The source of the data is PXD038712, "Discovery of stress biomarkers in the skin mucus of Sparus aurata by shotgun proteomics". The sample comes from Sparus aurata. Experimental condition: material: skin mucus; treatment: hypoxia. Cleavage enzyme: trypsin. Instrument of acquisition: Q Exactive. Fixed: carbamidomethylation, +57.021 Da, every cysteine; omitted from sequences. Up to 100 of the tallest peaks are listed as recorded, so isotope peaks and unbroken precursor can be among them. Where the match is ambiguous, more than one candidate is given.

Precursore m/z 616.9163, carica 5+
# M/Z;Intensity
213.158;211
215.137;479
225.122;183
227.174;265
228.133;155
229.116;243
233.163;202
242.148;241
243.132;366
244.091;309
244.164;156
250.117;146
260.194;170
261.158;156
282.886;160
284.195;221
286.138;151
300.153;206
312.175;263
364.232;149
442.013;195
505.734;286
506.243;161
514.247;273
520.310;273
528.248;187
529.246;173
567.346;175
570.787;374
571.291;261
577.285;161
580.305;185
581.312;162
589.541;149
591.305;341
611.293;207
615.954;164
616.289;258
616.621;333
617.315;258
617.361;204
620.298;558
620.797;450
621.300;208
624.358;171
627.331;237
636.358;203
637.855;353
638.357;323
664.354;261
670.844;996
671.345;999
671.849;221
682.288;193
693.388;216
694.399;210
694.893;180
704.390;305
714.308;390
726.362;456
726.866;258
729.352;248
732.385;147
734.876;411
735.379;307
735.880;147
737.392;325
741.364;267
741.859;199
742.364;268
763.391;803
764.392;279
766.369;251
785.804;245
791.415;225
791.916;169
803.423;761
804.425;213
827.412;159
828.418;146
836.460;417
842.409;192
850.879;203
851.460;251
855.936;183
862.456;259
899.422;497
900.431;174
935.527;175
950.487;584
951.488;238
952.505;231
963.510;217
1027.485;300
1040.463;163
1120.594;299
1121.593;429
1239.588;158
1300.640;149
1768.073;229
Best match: QALESERNELSIELQSLLQGKGESEHR
Chance of being right: 90%
Runners-up: none in contention
Modified residues: none | Elemental formula: C128H214N40O48 | Monoisotopic mass: 3079.5534 Da | Error: -2.7 ppm | Matched intensity: 38% | Bonds covered: 13 of 26 | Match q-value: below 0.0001 | From protein: Myosin-9 (MYH9, A0A671YF00) | Residues: 1232-1258 | Organism: Sparus aurata | Neutral mass: 3079.545 Da | Order not fixed by the main ion series: A2-I12, G22-E23, S24-E25, H26-R27
Identified fragments:
* 312.175 = y2
* 528.248 = y4
* 714.308 = y6
* 842.409 = y7
* 899.422 = y8
* 1027.485 = y9
* 514.247 = y9++
* 570.787 = y10++
* 627.331 = y11++
* 670.844 = y12++
* 734.876 = y13++
* 791.415 = y14++
* 855.936 = y15++
* 591.305 = y26^5
* 505.734 = y9-NH3++
* 726.362 = y13-NH3++
* 1040.463 = b9-NH3
* 1239.588 = b11-H2O
* 620.298 = b11-H2O++
* 741.364 = b13-H2O++
* 571.291 = y10++ isotope
* 620.797 = b11-H2O++ isotope
* 621.300 = b11-H2O++ 2nd isotope
* 671.345 = y12++ isotope
* 671.849 = y12++ 2nd isotope
* 726.866 = y13-NH3++ isotope
* 735.379 = y13++ isotope
* 735.880 = y13++ 2nd isotope
* 741.859 = b13-H2O++ isotope
* 742.364 = b13-H2O++ 2nd isotope
* 791.916 = y14++ isotope
* 900.431 = y8 isotope